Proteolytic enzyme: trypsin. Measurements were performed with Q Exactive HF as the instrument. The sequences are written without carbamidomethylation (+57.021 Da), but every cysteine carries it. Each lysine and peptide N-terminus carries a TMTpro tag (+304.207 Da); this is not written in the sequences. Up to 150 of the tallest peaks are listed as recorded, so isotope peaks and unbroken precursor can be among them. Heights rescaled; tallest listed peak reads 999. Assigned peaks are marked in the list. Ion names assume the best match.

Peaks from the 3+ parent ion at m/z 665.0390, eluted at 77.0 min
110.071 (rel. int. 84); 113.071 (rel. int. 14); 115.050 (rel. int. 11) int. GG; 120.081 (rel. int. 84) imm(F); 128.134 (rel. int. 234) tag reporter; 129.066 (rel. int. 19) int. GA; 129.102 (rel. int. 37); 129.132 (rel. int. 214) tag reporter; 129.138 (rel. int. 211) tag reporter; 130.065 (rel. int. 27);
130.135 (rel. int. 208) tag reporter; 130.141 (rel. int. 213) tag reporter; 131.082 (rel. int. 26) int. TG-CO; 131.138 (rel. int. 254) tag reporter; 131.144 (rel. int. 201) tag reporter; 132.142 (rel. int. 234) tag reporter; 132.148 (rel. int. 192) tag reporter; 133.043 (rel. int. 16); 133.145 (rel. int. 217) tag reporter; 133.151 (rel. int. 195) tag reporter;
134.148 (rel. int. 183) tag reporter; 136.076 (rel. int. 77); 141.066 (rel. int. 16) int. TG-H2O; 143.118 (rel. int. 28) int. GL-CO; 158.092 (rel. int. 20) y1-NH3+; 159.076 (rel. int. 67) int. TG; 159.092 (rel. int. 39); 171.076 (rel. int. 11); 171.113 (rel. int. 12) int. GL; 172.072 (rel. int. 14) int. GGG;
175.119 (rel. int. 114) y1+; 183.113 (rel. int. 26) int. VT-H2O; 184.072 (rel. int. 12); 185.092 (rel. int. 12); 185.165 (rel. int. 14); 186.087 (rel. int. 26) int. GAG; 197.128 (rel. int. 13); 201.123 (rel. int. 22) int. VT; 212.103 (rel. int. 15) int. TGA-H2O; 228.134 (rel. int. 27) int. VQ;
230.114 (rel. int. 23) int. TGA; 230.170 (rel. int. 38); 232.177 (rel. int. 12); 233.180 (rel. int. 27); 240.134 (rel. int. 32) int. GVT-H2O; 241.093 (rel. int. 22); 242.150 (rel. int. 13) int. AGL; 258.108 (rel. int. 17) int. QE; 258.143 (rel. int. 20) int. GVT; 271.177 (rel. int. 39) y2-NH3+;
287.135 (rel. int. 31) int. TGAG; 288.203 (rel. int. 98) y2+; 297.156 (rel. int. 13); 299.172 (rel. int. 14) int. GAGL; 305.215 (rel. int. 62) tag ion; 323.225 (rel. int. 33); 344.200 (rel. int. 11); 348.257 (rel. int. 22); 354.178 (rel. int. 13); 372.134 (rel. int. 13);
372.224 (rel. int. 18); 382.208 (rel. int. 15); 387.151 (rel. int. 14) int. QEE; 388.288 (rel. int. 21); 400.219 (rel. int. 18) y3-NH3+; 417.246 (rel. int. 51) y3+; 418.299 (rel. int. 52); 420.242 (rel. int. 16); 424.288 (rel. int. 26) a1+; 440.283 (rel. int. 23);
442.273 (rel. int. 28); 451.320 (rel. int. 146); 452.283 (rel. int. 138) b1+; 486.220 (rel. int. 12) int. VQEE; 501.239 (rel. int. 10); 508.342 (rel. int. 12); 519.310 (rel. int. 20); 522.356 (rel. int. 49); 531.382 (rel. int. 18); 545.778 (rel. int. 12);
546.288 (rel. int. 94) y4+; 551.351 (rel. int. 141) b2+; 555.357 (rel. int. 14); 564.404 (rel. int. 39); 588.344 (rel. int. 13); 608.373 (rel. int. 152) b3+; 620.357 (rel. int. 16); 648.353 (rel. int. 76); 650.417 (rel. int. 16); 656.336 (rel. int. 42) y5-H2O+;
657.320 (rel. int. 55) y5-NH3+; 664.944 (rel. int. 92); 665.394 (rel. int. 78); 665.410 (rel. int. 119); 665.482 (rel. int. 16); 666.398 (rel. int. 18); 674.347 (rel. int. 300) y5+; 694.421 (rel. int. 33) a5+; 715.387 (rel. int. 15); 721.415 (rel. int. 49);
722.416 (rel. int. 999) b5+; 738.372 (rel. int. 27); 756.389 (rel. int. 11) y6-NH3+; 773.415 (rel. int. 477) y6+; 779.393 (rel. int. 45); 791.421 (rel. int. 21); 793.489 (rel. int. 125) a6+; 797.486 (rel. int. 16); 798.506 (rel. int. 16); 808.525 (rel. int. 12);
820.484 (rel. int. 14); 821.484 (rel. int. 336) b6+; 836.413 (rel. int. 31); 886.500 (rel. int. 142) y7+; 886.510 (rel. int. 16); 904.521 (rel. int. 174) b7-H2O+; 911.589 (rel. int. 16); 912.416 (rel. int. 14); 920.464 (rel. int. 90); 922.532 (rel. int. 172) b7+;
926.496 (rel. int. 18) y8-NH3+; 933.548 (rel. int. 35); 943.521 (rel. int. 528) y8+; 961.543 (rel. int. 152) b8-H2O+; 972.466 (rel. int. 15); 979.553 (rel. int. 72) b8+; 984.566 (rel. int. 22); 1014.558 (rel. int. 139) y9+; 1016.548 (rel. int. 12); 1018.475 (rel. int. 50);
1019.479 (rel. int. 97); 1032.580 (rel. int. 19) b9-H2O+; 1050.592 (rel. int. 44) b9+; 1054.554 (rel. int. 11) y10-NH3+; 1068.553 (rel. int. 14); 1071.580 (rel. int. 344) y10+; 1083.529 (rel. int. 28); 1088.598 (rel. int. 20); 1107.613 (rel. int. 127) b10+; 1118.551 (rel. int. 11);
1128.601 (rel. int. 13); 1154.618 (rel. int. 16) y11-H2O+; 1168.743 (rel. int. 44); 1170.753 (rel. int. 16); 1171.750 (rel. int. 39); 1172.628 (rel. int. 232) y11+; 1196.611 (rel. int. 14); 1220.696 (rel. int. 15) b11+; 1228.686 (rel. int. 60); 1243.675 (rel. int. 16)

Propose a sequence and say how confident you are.
FVGGGVTGAGLVQEEIR, probability 99%

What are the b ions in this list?
b1, b2, b3, b5, b6, b7, b8, b9, b10 and b11.

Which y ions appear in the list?
y1, y2, y3, y4, y5, y6, y7, y8, y9, y10 and y11.